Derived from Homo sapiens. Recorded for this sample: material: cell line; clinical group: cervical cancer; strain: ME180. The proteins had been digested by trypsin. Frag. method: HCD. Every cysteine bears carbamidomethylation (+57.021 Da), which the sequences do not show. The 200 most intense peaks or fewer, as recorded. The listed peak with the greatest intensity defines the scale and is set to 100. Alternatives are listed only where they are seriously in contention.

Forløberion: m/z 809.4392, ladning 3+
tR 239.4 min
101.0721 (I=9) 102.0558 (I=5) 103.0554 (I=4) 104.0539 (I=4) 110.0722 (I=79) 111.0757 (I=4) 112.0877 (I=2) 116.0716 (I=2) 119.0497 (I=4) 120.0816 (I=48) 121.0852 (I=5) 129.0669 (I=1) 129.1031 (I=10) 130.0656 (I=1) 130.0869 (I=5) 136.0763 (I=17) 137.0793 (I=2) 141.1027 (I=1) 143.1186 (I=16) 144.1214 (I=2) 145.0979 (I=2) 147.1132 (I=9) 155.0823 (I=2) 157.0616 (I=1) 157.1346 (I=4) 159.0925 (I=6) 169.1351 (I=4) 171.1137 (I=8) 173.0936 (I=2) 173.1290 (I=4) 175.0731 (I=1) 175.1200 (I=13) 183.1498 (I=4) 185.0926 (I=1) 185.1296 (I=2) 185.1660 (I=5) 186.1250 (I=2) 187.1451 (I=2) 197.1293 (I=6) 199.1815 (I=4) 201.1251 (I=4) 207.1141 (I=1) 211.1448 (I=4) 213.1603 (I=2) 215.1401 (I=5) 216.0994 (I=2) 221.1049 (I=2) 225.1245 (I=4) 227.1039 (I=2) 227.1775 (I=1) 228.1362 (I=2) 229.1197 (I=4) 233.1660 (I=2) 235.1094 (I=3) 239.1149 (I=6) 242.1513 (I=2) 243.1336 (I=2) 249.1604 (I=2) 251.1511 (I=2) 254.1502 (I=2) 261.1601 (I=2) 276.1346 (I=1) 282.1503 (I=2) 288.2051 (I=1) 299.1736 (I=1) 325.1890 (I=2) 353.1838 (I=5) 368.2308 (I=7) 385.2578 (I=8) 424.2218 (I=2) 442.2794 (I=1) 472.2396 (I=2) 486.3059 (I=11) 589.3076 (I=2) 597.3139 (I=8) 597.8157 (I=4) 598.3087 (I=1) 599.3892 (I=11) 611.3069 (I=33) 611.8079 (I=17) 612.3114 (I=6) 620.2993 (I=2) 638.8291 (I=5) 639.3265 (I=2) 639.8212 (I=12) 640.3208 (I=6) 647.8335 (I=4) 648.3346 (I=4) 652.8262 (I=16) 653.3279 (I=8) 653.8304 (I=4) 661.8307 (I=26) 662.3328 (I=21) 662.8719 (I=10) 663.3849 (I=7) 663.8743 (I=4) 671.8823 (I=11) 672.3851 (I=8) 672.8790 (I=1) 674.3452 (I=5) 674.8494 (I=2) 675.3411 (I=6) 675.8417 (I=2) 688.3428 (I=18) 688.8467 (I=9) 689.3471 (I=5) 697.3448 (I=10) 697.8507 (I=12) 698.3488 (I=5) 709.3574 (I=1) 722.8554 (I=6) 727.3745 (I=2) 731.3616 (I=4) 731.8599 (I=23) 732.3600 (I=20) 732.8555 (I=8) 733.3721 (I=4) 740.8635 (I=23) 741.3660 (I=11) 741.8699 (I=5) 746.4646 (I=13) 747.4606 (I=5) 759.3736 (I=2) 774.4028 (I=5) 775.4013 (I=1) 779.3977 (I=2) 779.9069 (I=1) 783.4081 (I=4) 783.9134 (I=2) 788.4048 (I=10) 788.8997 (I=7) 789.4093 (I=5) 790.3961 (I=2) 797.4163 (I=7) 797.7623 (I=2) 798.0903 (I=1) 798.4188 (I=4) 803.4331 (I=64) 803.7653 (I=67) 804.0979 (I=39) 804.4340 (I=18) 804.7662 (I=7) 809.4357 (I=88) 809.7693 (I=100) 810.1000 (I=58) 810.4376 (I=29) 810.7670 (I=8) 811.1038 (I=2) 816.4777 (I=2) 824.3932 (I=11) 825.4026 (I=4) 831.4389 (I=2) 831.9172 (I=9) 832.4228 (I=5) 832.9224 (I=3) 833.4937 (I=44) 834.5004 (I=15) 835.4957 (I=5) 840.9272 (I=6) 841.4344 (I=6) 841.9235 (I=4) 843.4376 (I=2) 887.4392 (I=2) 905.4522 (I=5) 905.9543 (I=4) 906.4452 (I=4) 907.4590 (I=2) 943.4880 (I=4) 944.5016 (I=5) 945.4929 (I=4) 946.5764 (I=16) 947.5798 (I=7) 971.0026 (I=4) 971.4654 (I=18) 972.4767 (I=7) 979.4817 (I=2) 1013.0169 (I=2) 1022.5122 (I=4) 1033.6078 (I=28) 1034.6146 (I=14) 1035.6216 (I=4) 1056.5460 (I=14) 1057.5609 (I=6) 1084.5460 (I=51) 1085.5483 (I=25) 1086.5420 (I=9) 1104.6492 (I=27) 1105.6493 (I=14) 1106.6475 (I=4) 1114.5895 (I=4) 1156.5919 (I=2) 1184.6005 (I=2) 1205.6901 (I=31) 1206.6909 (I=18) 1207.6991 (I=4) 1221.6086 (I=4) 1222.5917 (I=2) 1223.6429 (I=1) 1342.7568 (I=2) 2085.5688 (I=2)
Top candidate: (-17.03)-QLGAAERDFIHTASISFLTPLR (0.99)
PTMs: cyclisation to pyroglutamate on the N-terminus; Monoisotopic mass: 2425.2754 Da; Matched intensity: 82%; Bonds covered: 18 of 21; Protein: Endophilin-B2 (SH3GLB2, Q9NR46)
Fragment ions:
imm Q: 101.0721
imm E: 102.0558
imm H: 110.0722
imm H isotope: 111.0757
imm R-NH3: 112.0877
imm F: 120.0816
imm F isotope: 121.0852
int. GA: 129.0669
int. LG-CO: 143.1186
int. LG-CO isotope: 144.1214
int. TA-CO: 145.0979
int. TA-H2O: 155.0823
int. LG: 171.1137
int. TA: 173.0936
int. SI-CO: 173.1290
y1: 175.1200
int. PL-CO: 183.1498
int. LT-CO: 187.1451
a2: 197.1293
int. SI: 201.1251
b2-H2O: 207.1141
int. PL: 211.1448
int. LT: 215.1401
int. HT-H2O: 221.1049
b2: 225.1245
int. FI-CO: 233.1660
int. SF: 235.1094
int. HT: 239.1149
int. LGA: 242.1513
int. IH: 251.1511
a3: 254.1502
int. FI: 261.1601
b3: 282.1503
y2: 288.2051
a4: 325.1890
b4: 353.1838
y3-NH3: 368.2308
y3: 385.2578
b5: 424.2218
y4: 486.3059
y5: 599.3892
b11²⁺: 611.3069
b11²⁺ isotope: 611.8079
b11²⁺ 2nd isotope: 612.3114
b12-H2O²⁺: 652.8262
b12-H2O²⁺ isotope: 653.3279
b12-H2O²⁺ 2nd isotope: 653.8304
b12²⁺: 661.8307
b12²⁺ isotope: 662.3328
y12-H2O²⁺: 662.8719
y12²⁺: 671.8823
y12²⁺ isotope: 672.3851
b13-H2O²⁺: 688.3428
b13-H2O²⁺ isotope: 688.8467
b13-H2O²⁺ 2nd isotope: 689.3471
b13²⁺: 697.3448
b13²⁺ isotope: 697.8507
b13²⁺ 2nd isotope: 698.3488
b14-H2O²⁺: 731.8599
b14-H2O²⁺ isotope: 732.3600
b14-H2O²⁺ 2nd isotope: 732.8555
b14²⁺: 740.8635
b14²⁺ isotope: 741.3660
b14²⁺ 2nd isotope: 741.8699
y6: 746.4646
b15-H2O²⁺: 788.4048
b15-H2O²⁺ isotope: 788.8997
b15²⁺: 797.4163
parent-H2O³⁺: 803.4331
parent-H2O³⁺ isotope: 803.7653
parent-H2O³⁺ 2nd isotope: 804.0979
parent-H2O³⁺ 3rd isotope: 804.4340
parent³⁺: 809.4357
parent³⁺ isotope: 809.7693
parent³⁺ 2nd isotope: 810.1000
parent³⁺ 3rd isotope: 810.4376
b8: 824.3932
b8 isotope: 825.4026
b16-H2O²⁺: 831.9172
b16-H2O²⁺ isotope: 832.4228
b16-H2O²⁺ 2nd isotope: 832.9224
y7: 833.4937
y7 isotope: 834.5004
b16²⁺: 840.9272
b16²⁺ isotope: 841.4344
b17-H2O²⁺: 905.4522
b17-H2O²⁺ isotope: 905.9543
y8: 946.5764
y8 isotope: 947.5798
b18²⁺: 971.0026
b9: 971.4654
b9 isotope: 972.4767
b19-NH3²⁺: 1013.0169
y9: 1033.6078
y9 isotope: 1034.6146
y9 2nd isotope: 1035.6216
a10: 1056.5460
b10: 1084.5460
b10 isotope: 1085.5483
y10: 1104.6492
y10 isotope: 1105.6493
y10 2nd isotope: 1106.6475
y11: 1205.6901
y11 isotope: 1206.6909
y11 2nd isotope: 1207.6991
b11: 1221.6086
y12: 1342.7568